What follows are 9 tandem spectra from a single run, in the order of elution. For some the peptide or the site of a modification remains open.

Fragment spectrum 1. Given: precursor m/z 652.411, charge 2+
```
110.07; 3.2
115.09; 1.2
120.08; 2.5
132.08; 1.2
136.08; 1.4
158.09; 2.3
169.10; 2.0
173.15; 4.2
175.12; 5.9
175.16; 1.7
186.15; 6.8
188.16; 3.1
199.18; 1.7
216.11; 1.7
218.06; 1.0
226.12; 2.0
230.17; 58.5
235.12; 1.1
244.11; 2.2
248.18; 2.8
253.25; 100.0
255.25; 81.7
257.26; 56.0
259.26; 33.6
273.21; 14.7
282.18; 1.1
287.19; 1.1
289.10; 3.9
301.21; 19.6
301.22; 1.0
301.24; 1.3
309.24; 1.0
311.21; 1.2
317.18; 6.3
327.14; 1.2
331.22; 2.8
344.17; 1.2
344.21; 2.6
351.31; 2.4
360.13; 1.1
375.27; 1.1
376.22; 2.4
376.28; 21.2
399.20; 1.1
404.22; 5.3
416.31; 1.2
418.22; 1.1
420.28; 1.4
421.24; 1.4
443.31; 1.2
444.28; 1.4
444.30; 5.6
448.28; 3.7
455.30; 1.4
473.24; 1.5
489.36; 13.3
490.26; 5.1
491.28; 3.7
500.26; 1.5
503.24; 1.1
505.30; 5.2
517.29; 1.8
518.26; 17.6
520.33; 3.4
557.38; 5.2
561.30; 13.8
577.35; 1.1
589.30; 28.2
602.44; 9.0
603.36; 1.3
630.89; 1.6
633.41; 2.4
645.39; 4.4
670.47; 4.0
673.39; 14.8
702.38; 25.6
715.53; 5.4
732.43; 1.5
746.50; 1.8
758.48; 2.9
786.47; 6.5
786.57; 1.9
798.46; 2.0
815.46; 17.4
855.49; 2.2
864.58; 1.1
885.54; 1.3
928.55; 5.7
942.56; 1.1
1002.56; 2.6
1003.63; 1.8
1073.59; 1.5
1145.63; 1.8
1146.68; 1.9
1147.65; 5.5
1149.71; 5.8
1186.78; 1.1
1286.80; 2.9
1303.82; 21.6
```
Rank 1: [+229.1629]-ACNALLLK[+229.1629] (confidence 0.90)
Ion assignments: tag ion = 230.17, a1 = 273.21, int(CNA) = 289.10, b1 = 301.21, a2 = 376.22, y1 = 376.28, b2 = 404.22, y2 = 489.36, a3 = 490.26, b3 = 518.26, a4 = 561.30, b4 = 589.30, y3 = 602.44, b5 = 702.38, y4 = 715.53, y5 = 786.57, b6 = 815.46, b7 = 928.55, y7 = 1003.63, prec = 1303.82

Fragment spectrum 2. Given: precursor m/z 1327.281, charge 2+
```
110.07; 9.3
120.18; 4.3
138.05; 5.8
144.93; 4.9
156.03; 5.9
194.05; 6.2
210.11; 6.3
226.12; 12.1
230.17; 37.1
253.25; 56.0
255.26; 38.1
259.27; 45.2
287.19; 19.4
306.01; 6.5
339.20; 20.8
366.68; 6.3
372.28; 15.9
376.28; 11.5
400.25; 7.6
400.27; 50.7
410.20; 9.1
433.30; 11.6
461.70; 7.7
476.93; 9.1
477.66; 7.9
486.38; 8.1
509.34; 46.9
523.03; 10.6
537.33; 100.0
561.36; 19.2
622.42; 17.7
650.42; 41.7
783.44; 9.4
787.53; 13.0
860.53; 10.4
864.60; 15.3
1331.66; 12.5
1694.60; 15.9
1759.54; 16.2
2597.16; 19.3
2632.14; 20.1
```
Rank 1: [TMT6plex]-GLHLPSYSPSPQLIFIIQGK[TMT6plex] (confidence 0.90)
Ion assignments: imm. H = 110.07, int(PQ) = 226.12, tag ion = 230.17, b1 = 287.19, int(PQL) = 339.20, a2 = 372.28, y1 = 376.28, b2 = 400.27, int(PSPQ) = 410.20, y2 = 433.30, a3 = 509.34, b3 = 537.33, y3 = 561.36, a4 = 622.42, b4 = 650.42, y5 = 787.53

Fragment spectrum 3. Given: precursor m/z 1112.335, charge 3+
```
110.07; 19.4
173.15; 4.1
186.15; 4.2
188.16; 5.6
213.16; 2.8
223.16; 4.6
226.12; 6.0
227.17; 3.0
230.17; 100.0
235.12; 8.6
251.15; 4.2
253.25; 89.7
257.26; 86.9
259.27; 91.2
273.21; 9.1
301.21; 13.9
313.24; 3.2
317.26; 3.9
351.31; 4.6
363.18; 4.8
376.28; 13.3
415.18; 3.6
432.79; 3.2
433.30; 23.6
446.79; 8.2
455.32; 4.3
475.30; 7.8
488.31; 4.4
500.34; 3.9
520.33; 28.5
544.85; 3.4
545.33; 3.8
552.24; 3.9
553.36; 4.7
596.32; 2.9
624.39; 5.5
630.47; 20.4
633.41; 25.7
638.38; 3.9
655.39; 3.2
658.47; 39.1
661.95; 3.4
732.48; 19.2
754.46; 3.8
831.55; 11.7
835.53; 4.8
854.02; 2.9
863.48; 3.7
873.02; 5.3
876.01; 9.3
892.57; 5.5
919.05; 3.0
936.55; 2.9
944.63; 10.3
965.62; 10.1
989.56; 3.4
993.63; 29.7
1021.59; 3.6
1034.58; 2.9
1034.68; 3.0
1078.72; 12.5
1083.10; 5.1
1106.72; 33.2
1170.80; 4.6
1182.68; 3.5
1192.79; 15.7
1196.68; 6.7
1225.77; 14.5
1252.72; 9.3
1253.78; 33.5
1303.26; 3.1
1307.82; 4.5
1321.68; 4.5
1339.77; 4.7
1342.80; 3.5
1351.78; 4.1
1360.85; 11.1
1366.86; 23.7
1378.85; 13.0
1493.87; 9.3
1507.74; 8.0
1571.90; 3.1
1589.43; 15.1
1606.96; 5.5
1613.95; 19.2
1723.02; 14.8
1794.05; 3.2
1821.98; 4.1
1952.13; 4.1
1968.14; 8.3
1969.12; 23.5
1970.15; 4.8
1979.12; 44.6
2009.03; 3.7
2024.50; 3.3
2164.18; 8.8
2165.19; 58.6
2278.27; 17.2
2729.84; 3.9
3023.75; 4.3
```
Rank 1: [TMT6plex]-AK[TMT6plex]PHTIFLPQHIDADLILVVLSGK[TMT6plex] with a sodium ion in place of a proton (+21.982 Da) (unlocalised) (confidence 0.90)
Ion assignments: imm. H = 110.07, int(LV) = 213.16, int(HI-CO) = 223.16, int(PQ) = 226.12, int(LI) = 227.17, tag ion = 230.17, int(PH) = 235.12, int(HI) = 251.15, a1 = 273.21, b1 = 301.21, int(PQH) = 363.18, y1 = 376.28, y2 = 433.30, b4^2 = 446.79, int(K[TMT6plex]P) = 455.32, b5-H2O^2 = 488.31, y3 = 520.33, b6-H2O^2 = 544.85, int(PHTIF) = 596.32, a2 = 630.47, y4 = 633.41, b2 = 658.47, y5 = 732.48, y6 = 831.55, b4 = 892.57, y15^2 = 936.55, y7 = 944.63, b5 = 993.63, a6 = 1078.72, b15^2 = 1083.10, b6 = 1106.72, y9 = 1170.80, a7 = 1225.77, b18^2 = 1252.72, b7 = 1253.78, y10 = 1307.82, b20-H2O^2 = 1342.80, b20^2 = 1351.78, b8 = 1366.86, y11 = 1378.85, y12 = 1493.87, y13 = 1606.96, y16 = 1969.12, b15 = 2165.19, b16 = 2278.27

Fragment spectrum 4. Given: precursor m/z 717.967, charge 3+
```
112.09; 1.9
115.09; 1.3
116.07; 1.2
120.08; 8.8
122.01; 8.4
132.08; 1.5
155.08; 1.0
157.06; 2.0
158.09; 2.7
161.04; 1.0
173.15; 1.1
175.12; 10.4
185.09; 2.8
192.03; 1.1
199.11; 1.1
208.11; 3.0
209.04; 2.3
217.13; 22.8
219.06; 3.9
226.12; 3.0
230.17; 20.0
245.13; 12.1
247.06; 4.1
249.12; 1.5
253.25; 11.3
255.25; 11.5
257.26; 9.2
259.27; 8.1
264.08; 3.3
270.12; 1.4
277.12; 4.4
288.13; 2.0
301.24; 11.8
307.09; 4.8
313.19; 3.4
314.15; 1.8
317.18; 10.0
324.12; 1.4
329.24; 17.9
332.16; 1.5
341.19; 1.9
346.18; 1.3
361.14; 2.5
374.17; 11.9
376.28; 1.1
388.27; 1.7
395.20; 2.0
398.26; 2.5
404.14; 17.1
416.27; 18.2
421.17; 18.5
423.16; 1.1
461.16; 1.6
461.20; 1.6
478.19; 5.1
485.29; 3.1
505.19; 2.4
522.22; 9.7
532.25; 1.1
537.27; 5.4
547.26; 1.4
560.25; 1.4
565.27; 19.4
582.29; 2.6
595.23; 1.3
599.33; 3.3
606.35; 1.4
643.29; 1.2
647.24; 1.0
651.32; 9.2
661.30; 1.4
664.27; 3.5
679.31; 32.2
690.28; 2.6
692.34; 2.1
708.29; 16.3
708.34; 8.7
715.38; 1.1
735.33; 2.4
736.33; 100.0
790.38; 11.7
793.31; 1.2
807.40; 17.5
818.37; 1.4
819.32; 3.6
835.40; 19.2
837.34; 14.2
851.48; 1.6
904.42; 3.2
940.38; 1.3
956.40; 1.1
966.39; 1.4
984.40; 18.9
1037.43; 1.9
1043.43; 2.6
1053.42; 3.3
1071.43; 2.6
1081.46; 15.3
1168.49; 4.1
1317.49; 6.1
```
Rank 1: [+229.1629]-VSC[+45.9877]NGVC[+45.9877]SPFEWTPC[+45.9877]R (confidence 0.90)
Ion assignments: imm. R-NH3 = 112.09, imm. F = 120.08, y1-NH3 = 158.09, y1 = 175.12, int(SP) = 185.09, int(TP) = 199.11, int(PF-CO) = 217.13, int(PC[+45.9877]-CO) = 219.06, tag ion = 230.17, int(PF) = 245.13, int(PC[+45.9877]) = 247.06, int(FE-CO) = 249.12, int(WT-H2O) = 270.12, int(FE) = 277.12, int(WT) = 288.13, a1 = 301.24, y2-NH3 = 307.09, int(SPF-H2O) = 314.15, y2 = 324.12, b1 = 329.24, int(SPF) = 332.16, int(PFE) = 374.17, a2 = 388.27, b2-H2O = 398.26, y3-NH3 = 404.14, b2 = 416.27, y3 = 421.17, int(SPFE) = 461.20, y4-NH3 = 505.19, y4 = 522.22, a3 = 537.27, b3-H2O = 547.26, int(PFEW) = 560.25, b3 = 565.27, a4 = 651.32, b4-H2O = 661.30, b4 = 679.31, y5-H2O = 690.28, y5 = 708.29, a5 = 708.34, b5 = 736.33, a6 = 807.40, b6-NH3 = 818.37, y6-H2O = 819.32, b6 = 835.40, y6 = 837.34, a7 = 956.40, b7-H2O = 966.39, b7 = 984.40, a8 = 1043.43, b8-H2O = 1053.42, b8 = 1071.43, y8 = 1081.46, b9 = 1168.49, y10 = 1317.49

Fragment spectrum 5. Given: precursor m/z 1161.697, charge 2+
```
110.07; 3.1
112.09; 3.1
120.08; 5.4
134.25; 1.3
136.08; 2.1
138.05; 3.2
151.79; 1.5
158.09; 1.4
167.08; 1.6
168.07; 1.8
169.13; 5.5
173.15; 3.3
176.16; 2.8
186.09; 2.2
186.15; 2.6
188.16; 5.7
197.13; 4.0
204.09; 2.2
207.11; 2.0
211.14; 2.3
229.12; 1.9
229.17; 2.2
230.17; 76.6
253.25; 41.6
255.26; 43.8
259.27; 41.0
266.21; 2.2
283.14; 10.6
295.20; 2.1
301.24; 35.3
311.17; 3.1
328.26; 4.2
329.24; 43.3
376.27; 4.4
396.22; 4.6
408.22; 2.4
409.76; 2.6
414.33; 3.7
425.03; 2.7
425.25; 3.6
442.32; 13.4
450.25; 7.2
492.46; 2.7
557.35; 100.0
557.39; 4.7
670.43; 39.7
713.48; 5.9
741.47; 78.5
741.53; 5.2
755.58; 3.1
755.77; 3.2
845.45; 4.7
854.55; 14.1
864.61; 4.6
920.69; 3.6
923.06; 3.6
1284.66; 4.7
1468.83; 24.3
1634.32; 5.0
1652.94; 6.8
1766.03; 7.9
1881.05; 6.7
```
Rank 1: [TMT6plex]-VLDLAIPVNRPGQLQSFLL (confidence 0.40) / [TMT6plex]-VLDLAIPVNRPGQIQSFLL (confidence 0.40) / something unlisted (confidence 0.20)
Ion assignments under the best match: imm. R-NH3 = 112.09, imm. F = 120.08, int(GQ-CO) = 158.09, int(PV-CO) = 169.13, int(GQ) = 186.09, int(PV) = 197.13, int(IP) = 211.14, int(LD) = 229.12, tag ion = 230.17, int(PGQ) = 283.14, a1 = 301.24, int(PVN) = 311.17, b1 = 329.24, int(PGQL) = 396.22, a2 = 414.33, b2 = 442.32, b3 = 557.35, b4 = 670.43, a5 = 713.48, b5 = 741.47, b6 = 854.55, y13 = 1468.83, y15 = 1652.94, y16 = 1766.03, y17 = 1881.05

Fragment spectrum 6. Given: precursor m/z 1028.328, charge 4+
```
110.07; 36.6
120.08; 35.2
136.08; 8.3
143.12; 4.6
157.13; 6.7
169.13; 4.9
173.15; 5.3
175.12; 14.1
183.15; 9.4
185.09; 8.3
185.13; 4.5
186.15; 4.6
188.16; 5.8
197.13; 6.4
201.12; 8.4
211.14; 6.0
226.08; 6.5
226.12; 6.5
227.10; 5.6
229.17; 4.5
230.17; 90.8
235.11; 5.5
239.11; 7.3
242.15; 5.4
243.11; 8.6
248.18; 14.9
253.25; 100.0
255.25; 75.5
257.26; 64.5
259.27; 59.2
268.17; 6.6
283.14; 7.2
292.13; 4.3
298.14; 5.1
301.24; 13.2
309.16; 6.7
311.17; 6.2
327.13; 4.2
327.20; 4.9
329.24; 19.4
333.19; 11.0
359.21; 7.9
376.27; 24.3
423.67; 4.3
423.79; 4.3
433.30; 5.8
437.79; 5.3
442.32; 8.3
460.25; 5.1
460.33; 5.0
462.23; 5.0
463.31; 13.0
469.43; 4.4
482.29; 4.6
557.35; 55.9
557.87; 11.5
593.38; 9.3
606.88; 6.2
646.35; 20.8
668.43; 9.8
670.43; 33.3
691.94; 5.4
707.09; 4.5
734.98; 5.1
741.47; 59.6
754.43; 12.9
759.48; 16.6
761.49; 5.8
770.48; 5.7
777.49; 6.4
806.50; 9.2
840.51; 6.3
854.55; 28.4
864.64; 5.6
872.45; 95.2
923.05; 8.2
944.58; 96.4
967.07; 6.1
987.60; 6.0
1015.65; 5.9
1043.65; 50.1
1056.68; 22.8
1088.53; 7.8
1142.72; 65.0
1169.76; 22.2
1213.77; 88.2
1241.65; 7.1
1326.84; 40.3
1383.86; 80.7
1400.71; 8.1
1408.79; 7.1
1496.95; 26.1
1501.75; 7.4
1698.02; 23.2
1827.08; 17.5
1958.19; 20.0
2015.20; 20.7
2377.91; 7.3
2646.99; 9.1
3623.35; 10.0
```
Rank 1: [TMT6plex]-ELK[TMT6plex]DVVAIGIGGSFLGPLFVHTALQTDPEAIESAR isolated at M+1 (confidence 0.99)
Ion assignments: imm. H = 110.07, imm. F = 120.08, int(AI-CO) = 157.13, y1 = 175.12, int(PL-CO) = 183.15, int(AI) = 185.13, int(PL) = 211.14, int(PE) = 227.10, tag ion = 230.17, int(SF) = 235.11, int(HT) = 239.11, int(LQ) = 242.15, int(LGP) = 268.17, int(GSF) = 292.13, int(PEA) = 298.14, y3 = 333.19, b1 = 359.21, y4 = 462.23, y6 = 646.35, b11^2 = 777.49, b13-H2O^2 = 840.51, y8 = 872.45, b14^2 = 923.05, b4 = 944.58, a5 = 1015.65, b5 = 1043.65, y10 = 1088.53, b6 = 1142.72, b7 = 1213.77, y23-NH3^2 = 1241.65, b8 = 1326.84, b9 = 1383.86, y13 = 1400.71, b10 = 1496.95, y14 = 1501.75, b13 = 1698.02, b14-H2O = 1827.08, b15 = 1958.19, b16 = 2015.20

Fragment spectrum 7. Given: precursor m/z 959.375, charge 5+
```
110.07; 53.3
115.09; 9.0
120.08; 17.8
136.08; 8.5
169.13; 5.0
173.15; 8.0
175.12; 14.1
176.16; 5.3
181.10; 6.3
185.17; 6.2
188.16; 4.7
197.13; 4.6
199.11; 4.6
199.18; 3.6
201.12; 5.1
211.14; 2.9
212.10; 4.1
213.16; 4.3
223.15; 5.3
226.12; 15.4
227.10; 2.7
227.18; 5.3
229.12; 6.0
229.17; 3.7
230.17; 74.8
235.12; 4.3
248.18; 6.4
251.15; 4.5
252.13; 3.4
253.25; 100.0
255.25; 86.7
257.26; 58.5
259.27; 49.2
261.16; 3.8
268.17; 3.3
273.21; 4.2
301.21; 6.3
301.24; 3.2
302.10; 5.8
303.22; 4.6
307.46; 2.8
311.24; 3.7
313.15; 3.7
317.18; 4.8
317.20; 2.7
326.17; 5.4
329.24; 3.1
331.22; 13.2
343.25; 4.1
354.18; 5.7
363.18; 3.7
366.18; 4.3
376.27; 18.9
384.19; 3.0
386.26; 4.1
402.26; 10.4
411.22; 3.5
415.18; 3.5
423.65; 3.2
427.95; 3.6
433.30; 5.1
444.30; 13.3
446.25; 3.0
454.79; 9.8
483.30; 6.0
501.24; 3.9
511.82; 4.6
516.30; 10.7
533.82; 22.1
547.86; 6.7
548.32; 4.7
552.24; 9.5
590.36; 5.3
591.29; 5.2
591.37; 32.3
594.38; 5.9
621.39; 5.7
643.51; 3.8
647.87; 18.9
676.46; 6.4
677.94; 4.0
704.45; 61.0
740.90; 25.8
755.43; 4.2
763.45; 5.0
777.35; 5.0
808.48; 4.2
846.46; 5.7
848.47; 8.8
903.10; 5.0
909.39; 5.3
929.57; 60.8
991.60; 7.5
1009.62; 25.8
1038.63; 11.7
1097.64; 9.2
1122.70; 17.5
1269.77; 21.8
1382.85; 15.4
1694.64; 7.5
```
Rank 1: [TMT6plex]-SK[TMT6plex]PHTIFLPQQTDADFILVVLSGK[TMT6plex]AILTVLK[TMT6plex]PNDR isolated at M+1 (confidence 0.85) / something unlisted (confidence 0.15)
Ion assignments: imm. H = 110.07, imm. F = 120.08, y1 = 175.12, tag ion = 230.17, b1 = 317.20, b3^2 = 386.26, b4^2 = 454.79, y4 = 501.24, b5-H2O = 991.60, b5 = 1009.62, b6 = 1122.70, b7 = 1269.77, b8 = 1382.85

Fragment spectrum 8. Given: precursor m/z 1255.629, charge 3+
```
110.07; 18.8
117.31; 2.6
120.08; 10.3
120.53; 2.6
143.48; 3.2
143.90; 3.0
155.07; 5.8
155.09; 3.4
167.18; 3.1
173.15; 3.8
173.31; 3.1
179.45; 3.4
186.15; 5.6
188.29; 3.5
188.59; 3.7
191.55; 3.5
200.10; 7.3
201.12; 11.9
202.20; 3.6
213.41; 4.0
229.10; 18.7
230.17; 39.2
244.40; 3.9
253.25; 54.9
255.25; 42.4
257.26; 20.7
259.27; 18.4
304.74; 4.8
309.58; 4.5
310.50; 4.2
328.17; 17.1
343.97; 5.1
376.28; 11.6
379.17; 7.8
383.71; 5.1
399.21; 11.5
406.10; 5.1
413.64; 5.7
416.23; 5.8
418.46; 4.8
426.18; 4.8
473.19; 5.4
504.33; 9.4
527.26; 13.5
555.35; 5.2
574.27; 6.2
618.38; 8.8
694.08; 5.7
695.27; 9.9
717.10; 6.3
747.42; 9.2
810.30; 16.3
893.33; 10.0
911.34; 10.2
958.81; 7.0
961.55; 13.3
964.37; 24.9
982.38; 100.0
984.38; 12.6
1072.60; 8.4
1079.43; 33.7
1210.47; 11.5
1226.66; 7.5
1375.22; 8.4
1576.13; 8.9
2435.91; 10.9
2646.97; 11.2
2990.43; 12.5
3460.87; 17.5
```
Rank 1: [+229.1629]-C[+45.9877]SNDDTAPMVAQLVTVIMMELHQTLENQK[+229.1629] isolated at M+1 (confidence 0.90)
Ion assignments: imm. H = 110.07, tag ion = 230.17, int(PMV) = 328.17, y1 = 376.28, b1 = 379.17, int(APMV) = 399.21, y2 = 504.33, int(PMVAQ) = 527.26, y3 = 618.38, b4 = 695.27, y4 = 747.42, b5 = 810.30, b6-H2O = 893.33, b6 = 911.34, y6 = 961.55, b7-H2O = 964.37, b7 = 982.38, b8 = 1079.43, b9 = 1210.47, y8 = 1226.66

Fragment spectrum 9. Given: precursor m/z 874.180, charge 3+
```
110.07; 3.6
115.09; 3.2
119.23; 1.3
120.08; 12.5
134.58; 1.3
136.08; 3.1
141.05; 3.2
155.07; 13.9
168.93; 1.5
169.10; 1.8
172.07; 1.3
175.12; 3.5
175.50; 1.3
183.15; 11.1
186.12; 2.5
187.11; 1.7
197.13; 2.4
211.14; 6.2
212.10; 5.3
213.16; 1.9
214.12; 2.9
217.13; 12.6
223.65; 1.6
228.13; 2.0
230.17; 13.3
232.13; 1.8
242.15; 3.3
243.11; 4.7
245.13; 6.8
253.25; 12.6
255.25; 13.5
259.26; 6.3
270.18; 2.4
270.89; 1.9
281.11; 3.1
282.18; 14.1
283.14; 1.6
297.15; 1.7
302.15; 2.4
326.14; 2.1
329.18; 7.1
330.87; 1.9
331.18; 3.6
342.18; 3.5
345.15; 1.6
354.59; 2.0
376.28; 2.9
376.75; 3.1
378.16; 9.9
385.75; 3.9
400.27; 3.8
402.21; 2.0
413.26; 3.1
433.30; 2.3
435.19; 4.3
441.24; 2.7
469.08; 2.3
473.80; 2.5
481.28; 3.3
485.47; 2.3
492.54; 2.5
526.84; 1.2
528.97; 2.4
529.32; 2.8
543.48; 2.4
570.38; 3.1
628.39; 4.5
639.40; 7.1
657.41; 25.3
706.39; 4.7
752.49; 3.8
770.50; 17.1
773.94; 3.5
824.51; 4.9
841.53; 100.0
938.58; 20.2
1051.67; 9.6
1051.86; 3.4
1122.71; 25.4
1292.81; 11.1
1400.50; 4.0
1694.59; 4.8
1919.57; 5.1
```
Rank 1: [TMT6plex]-GIIGSIAPLAIGLVVGANVLAGGPFD (confidence 0.90)
Ion assignments: imm. F = 120.08, int(AP) = 169.10, int(PL-CO) = 183.15, int(NV-CO) = 186.12, int(PL) = 211.14, int(GGP) = 212.10, int(LV) = 213.16, int(NV) = 214.12, int(PF-CO) = 217.13, int(VGA) = 228.13, tag ion = 230.17, int(AIG) = 242.15, int(GAN) = 243.11, int(PF) = 245.13, int(GLV) = 270.18, y2 = 281.11, int(IAP) = 282.18, int(AGGP) = 283.14, int(GPF) = 302.15, int(GSIA) = 329.18, int(VGAN) = 342.18, y3 = 378.16, b2 = 400.27, y4 = 435.19, b4 = 570.38, b5-H2O = 639.40, b5 = 657.41, b6-H2O = 752.49, b6 = 770.50, b7 = 841.53, b8 = 938.58, b9 = 1051.67, b10 = 1122.71, b12 = 1292.81

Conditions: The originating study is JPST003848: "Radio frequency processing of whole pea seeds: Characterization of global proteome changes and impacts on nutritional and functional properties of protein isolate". The material is from Lathyrus oleraceus subsp. oleraceus. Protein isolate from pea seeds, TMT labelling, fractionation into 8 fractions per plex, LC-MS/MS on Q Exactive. Experimental condition: material: seed protein isolate. Digested with trypsin. MS used: Q Exactive.